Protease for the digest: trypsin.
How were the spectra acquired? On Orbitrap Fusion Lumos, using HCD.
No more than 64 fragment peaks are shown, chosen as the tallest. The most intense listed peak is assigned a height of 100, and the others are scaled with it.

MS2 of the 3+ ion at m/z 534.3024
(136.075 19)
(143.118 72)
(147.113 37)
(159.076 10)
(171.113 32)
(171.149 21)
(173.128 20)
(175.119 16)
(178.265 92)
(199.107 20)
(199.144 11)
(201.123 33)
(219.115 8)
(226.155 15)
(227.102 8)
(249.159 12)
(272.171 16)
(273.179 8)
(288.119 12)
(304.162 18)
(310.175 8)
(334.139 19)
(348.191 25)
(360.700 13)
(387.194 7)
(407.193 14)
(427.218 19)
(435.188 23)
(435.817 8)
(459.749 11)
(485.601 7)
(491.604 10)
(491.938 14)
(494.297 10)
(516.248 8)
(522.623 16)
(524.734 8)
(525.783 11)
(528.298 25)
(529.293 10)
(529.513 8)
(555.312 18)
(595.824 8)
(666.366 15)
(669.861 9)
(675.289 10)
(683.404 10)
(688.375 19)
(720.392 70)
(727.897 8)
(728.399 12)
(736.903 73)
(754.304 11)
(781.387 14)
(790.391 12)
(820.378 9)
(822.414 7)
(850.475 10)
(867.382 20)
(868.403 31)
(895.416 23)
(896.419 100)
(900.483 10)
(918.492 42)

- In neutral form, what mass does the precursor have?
  First m/z − 1.00728, then × 3: 1599.885 Da.

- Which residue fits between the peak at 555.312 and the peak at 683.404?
  The gap equals 128.092 and corresponds to lysine (K), which has a residue mass of 128.095.

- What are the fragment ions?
  * 736.903 = y13^2
* 720.392 = y6
* 918.492 = y8
* 147.113 = y1
* 348.191 = TFV internal
* 528.298 = parent-H2O^3
* 427.218 = PTLD internal
* 688.375 = y12^2
* 555.312 = b5
* 226.155 = b2
* 491.938 = y13^3+i
* 360.700 = y6^2
* 728.399 = b13^2+i
* 459.749 = y8^2
* 491.604 = y13^3
* 683.404 = b6
* 494.297 = y4
* 900.483 = y8-H2O
* 727.897 = b13^2
* 310.175 = b3-NH3
* 595.824 = b11-H2O^2

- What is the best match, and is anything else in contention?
  KPTLDKPTPETFVK
Estimated probability: 0.99